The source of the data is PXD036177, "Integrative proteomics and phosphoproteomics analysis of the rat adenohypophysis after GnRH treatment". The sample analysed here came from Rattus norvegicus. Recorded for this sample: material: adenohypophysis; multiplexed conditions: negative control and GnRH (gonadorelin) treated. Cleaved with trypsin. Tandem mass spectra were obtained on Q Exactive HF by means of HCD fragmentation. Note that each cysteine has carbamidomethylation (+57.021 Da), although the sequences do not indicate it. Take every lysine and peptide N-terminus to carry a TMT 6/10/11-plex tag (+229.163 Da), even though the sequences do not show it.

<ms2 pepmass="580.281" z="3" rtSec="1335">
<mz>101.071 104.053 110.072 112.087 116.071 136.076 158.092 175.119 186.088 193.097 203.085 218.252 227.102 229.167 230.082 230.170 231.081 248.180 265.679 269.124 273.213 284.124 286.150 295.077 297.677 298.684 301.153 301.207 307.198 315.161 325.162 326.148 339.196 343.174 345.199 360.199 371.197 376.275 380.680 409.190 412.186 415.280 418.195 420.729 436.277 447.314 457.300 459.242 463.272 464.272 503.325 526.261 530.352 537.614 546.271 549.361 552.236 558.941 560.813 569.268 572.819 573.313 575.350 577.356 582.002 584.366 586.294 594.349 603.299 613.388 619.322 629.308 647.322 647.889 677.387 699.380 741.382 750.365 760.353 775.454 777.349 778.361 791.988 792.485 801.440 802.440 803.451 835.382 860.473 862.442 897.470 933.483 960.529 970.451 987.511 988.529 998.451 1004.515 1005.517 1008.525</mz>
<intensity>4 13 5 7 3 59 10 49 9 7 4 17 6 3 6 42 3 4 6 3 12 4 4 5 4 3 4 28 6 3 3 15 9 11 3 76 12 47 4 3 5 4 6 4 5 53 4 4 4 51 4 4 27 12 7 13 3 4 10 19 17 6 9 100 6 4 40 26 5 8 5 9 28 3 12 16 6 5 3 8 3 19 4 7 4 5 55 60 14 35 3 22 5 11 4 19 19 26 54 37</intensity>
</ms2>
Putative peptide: DNSTMGYM[+15.9949]M[+15.9949]AK
Chance of being right: 0.99
Modified residues: oxidation on M8 and oxidation on M9; Chemical formula: C66[13C]8H121N15[15N]2O24S3; Calculated mass: 1737.8142 Da; Bonds covered: 10 of 10; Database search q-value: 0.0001
Fragment ions: 835.382 is b_6+; 136.076 is immonium Y; 447.314 is y_2+; 376.275 is y_1+; 230.170 is intact tag; 647.322 is b_4+; 530.352 is y_3-CH4SO+; 594.349 is y_3+; 778.361 is b_5+; 998.451 is b_7+; 104.053 is immonium M; 677.387 is y_4-CH4SO+; 371.197 is y_4++; 970.451 is a_7+; 629.308 is b_4-H2O+; 339.196 is y_4-CH4SO++; 546.271 is b_3+; 741.382 is y_4+; 265.679 is y_3-CH4SO++; 750.365 is a_5+; 619.322 is a_4+; 459.242 is b_2+; 297.677 is y_3++; 760.353 is b_5-H2O+; 897.470 is y_6-CH4SO+; 345.199 is b_1+